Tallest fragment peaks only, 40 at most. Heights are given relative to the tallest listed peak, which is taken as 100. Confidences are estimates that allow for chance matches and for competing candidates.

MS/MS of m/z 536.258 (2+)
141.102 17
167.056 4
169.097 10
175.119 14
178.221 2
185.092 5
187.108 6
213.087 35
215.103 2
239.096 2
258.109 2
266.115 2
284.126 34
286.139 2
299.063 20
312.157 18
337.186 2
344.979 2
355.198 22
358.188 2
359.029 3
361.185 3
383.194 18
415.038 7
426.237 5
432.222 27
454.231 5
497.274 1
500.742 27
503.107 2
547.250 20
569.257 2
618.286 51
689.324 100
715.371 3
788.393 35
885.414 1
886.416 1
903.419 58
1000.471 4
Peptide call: APDVAADAAN(deam)R
Estimated probability: 98%
Chemical formula: C43H70N14O18; Backbone bonds with an ion: 9 of 10; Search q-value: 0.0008; Observed mass: 1070.501 Da; Residues the ladder does not order: A9-N10
Assignments:
- a2, 141.102
- b2, 169.097
- y1, 175.119
- internal-PD-CO, 185.092
- internal-DV-CO, 187.108
- internal-PD, 213.087
- internal-DV, 215.103
- internal-AAD, 258.109
- b3-H2O, 266.115
- b3, 284.126
- internal-DVA, 286.139
- internal-PDV, 312.157
- a4, 355.198
- y3, 361.185
- b4, 383.194
- a5, 426.237
- y4, 432.222
- b5, 454.231
- y10²⁺, 500.742
- y5, 547.250
- internal-PDVAAD, 569.257
- y6, 618.286
- y7, 689.324
- y8, 788.393
- y9-H2O, 885.414
- y9-H2O isotope, 886.416
- y9, 903.419
- y10, 1000.471

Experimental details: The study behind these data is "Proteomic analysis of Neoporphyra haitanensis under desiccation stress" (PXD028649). Organism: Pyropia haitanensis. Conditions of this sample: material: thalli; treatment: desiccation to 5% relative water content. Protein cleavage by trypsin. Instrument: Orbitrap Fusion Lumos, HCD.